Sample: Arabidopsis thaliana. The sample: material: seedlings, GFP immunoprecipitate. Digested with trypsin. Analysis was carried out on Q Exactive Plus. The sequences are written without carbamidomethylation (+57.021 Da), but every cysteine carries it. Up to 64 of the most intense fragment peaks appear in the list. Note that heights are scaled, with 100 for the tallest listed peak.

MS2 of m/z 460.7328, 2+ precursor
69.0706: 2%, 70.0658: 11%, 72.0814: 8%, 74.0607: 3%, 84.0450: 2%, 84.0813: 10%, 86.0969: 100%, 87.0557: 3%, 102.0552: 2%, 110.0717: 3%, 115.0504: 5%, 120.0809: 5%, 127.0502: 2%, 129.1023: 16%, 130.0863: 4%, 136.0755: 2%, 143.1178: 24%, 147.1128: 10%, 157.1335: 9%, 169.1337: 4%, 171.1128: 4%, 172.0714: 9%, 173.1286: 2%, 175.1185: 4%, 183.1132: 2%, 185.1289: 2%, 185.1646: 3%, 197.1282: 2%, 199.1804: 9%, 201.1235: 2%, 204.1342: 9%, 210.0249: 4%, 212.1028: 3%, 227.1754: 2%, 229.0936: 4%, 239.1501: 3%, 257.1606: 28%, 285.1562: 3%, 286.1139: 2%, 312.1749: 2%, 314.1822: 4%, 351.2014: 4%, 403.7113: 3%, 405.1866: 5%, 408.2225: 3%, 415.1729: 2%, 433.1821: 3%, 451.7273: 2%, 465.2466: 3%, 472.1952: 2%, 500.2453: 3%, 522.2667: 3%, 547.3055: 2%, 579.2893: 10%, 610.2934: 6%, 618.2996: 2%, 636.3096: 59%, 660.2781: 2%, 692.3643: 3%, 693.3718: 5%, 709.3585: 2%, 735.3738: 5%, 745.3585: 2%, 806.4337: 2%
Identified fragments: 86.10: imm L/I, 636.31: y(8), 257.16: a(4), 143.12: int. GI-CO, 129.10: y(1)-H2O, 147.11: y(1), 84.08: imm K-NH3, 579.29: y(7), 204.13: y(2), 172.07: b(3), 115.05: b(2), 120.08: imm F, 171.11: int. GI, 229.09: int. GGGG, 130.09: y(1)-NH3, 351.20: y(3), 522.27: y(6), 403.71: y(10)^2, 87.06: a(2), 285.16: b(4), 408.22: y(4), 465.25: y(5), 451.73: precursor-H2O^2
Suggested sequence: GGGIGGGGGFGK
Conf.: high
Modifications: none; Formula: C39H61N13O13; Protein match: Transmembrane protein (KRATOS, Q9LW52); Organism: Arabidopsis thaliana; Measured neutral mass: 919.451 Da